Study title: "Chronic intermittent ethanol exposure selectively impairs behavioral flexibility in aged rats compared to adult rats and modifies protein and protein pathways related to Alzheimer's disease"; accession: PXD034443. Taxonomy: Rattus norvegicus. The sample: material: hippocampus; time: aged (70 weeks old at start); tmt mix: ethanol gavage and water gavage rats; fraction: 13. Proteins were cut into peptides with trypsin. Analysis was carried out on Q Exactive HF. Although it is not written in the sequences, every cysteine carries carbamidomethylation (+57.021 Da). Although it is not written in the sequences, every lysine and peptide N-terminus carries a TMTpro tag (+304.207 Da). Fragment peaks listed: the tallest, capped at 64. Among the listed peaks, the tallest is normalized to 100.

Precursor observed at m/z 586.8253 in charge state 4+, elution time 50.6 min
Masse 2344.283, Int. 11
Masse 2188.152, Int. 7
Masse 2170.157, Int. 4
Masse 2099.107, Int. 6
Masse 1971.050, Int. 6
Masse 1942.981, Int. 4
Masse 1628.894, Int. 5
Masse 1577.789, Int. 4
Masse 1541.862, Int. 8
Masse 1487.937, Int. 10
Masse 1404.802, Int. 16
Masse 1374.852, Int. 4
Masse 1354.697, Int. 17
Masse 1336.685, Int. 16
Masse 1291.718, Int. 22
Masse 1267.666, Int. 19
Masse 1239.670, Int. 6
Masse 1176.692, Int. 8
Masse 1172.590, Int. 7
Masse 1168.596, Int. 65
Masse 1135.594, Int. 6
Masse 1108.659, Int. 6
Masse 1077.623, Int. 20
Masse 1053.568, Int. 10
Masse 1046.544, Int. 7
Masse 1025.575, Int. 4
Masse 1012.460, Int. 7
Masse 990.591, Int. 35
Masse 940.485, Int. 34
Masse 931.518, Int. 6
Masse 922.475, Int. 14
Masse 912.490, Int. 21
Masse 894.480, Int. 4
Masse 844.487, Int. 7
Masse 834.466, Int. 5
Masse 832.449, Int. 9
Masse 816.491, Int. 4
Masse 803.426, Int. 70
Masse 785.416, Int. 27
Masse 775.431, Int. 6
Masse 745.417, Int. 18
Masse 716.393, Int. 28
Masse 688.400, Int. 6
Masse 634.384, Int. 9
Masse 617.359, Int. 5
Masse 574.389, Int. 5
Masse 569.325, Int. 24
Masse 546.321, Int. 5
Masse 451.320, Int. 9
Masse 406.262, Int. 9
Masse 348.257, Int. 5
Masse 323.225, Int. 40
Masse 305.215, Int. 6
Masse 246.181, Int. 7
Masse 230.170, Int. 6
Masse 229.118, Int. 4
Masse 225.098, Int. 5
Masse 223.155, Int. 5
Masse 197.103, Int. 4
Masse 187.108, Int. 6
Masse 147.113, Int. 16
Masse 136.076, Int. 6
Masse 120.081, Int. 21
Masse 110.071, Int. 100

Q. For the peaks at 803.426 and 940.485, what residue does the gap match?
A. The gap amounts to 137.059; the matching residue is histidine (H) at residue mass 137.059.

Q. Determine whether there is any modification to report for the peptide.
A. No, nothing to report.

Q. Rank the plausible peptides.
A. TYFSHIDVSPGSAQVK, 99%

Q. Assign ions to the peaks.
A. immonium H 110.071; immonium F 120.081; immonium Y 136.076; int. VS 187.108; int. SH-CO 197.103; int. SH 225.098; int. ID 229.118; whole tag 305.215; b1 406.262; y1 451.320; b2 569.325; a3 688.400; b3 716.393; a4 775.431; b4-H2O 785.416; b4 803.426; a5 912.490; b5-H2O 922.475; b5 940.485; y7 990.591; a6 1025.575; b6 1053.568; y8 1077.623; b7 1168.596; y9 1176.692; a8 1239.670; b8 1267.666; y10 1291.718; b9-H2O 1336.685; b9 1354.697; y11 1404.802; y12 1541.862; b12-H2O 1577.789; y13 1628.894; precursor 2344.283

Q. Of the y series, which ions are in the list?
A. y1, y7, y8, y9, y10, y11, y12 and y13.

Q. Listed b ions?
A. b1, b2, b3, b4, b5, b6, b7, b8 and b9.